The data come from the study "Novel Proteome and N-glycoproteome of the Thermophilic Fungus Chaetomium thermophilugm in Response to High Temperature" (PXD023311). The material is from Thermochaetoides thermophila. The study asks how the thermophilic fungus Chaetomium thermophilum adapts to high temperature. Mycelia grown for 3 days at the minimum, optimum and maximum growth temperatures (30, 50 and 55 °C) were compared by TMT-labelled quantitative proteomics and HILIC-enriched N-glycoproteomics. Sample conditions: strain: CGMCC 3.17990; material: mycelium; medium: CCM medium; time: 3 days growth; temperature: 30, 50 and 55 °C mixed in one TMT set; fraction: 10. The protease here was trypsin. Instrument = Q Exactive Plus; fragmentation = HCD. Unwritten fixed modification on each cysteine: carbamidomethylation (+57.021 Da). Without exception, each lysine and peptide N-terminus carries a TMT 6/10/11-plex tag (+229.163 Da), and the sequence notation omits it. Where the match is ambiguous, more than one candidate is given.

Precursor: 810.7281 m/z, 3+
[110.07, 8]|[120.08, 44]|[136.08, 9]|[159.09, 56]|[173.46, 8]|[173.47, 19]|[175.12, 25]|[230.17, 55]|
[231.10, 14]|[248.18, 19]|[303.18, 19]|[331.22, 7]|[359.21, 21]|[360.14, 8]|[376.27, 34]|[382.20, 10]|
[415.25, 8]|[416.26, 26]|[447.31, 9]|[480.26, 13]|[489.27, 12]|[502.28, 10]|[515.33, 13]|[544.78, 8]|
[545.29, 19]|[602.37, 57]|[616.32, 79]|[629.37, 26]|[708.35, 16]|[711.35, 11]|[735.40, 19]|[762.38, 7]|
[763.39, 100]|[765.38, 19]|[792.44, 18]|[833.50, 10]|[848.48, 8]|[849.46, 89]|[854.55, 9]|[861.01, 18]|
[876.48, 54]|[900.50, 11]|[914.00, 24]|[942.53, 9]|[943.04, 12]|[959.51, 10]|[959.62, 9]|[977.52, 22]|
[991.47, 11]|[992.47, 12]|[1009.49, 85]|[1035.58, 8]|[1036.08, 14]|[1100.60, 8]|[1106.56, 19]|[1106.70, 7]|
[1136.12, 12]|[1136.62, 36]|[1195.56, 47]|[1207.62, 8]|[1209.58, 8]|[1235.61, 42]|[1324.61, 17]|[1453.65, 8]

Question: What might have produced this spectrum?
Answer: NASNFLTEEWCGYNVLQR (0.99)

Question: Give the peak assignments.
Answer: 175.12 [y1], 303.18 [y2], 416.26 [y3], 515.33 [y4], 629.37 [y5], 792.44 [y6], 849.46 [y7], 1009.49 [y8], 1195.56 [y9], 1324.61 [y10], 1453.65 [y11], 415.25 [b2], 502.28 [b3], 616.32 [b4], 763.39 [b5], 876.48 [b6], 977.52 [b7], 1106.56 [b8], 1235.61 [b9], 992.47 [y8-NH3], 959.51 [b7-H2O], 735.40 [a5], 848.48 [a6], 1207.62 [a9], 231.10 [internal TE], 360.14 [internal TEE], 120.08 [immonium F], 136.08 [immonium Y], 159.09 [immonium W], 230.17 [tag ion]

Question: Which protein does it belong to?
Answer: NADH-ubiquinone oxidoreductase 78 kDa subunit, mitochondrial (CTHT_0005960, G0RYA1, Chaetomium thermophilum), residues 513 to 530.